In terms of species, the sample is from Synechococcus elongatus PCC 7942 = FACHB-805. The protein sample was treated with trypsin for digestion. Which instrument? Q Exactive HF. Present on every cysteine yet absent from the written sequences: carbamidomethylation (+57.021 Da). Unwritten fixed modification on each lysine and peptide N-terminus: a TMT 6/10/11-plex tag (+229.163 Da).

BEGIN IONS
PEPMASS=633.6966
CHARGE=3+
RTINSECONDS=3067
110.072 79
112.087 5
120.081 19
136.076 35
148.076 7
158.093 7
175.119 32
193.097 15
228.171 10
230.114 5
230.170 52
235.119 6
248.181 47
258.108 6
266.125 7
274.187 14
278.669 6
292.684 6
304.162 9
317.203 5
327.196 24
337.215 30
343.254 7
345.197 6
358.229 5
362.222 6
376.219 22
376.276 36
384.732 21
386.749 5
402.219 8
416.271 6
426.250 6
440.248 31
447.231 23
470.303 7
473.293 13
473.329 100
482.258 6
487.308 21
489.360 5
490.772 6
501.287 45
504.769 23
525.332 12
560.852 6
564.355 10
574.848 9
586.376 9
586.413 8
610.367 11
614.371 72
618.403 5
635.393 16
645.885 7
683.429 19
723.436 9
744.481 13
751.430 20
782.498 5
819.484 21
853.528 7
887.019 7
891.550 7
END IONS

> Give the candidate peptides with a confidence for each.
DGVLHQEFGTLPK
Est. probability: 0.99

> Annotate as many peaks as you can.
[(110.072, "H immonium"), (120.081, "F immonium"), (230.114, "int(QE-28)"), (230.170, "intact tag"), (258.108, "int(QE)"), (266.125, "int(HQ)"), (317.203, "a1"), (345.197, "b1"), (376.219, "b5^2"), (376.276, "y1"), (402.219, "b2"), (440.248, "b6^2"), (473.293, "a3"), (473.329, "y2"), (501.287, "b3"), (504.769, "b7^2"), (586.376, "a4"), (586.413, "y3"), (614.371, "b4"), (723.436, "a5"), (744.481, "y5"), (751.430, "b5"), (891.550, "y6")]